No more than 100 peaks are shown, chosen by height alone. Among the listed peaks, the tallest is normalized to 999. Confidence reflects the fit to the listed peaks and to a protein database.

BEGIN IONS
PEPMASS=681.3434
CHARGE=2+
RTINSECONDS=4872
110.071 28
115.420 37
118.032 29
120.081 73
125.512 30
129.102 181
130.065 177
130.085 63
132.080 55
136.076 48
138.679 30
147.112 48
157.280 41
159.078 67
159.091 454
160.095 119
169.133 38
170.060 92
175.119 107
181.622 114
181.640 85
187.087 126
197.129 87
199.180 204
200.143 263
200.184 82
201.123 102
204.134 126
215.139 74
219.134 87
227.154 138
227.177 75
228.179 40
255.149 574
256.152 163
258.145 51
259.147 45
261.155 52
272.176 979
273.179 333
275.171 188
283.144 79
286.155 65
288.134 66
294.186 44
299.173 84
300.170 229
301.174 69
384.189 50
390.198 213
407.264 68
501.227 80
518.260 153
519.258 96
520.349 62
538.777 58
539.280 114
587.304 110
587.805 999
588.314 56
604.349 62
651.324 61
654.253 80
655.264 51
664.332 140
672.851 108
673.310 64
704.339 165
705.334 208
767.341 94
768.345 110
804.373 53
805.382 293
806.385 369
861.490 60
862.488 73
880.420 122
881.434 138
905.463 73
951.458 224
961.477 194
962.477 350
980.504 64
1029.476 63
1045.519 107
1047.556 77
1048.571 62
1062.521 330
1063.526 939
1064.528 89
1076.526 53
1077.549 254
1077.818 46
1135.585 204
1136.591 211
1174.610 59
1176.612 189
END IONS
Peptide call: WLTGVTWQDAGK
Chance of being right: 99%
Other contenders: none
Modifications: none; Calculated monoisotopic mass: 1360.6776 Da; Precursor mass error: -3.9 ppm; Intensity explained: 30%; Cleavages seen: 9 of 11; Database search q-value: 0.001; Measured neutral mass: 1360.672 Da
Matched peaks: 129.102 -> y1-H2O; 130.085 -> y1-NH3; 147.112 -> y1; 159.091 -> imm(W); 160.095 -> imm(W) 13C; 204.134 -> y2; 258.145 -> y3-NH3; 272.176 -> a2; 273.179 -> a2 13C; 275.171 -> y3; 300.170 -> b2; 301.174 -> b2 13C; 390.198 -> y4; 501.227 -> y5-NH3; 518.260 -> y5; 704.339 -> y6; 805.382 -> y7; 961.477 -> y9; 1062.521 -> y10

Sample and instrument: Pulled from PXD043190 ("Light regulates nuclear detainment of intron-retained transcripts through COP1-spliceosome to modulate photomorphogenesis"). The sample derives from Arabidopsis thaliana. Sample details: genotype: DCS2 overexpression (YFP tag); treatment: immunoprecipitation bait DCS2 (YFP tag). Digestion protease: trypsin. MS/MS on Orbitrap Fusion, fragmentation by HCD.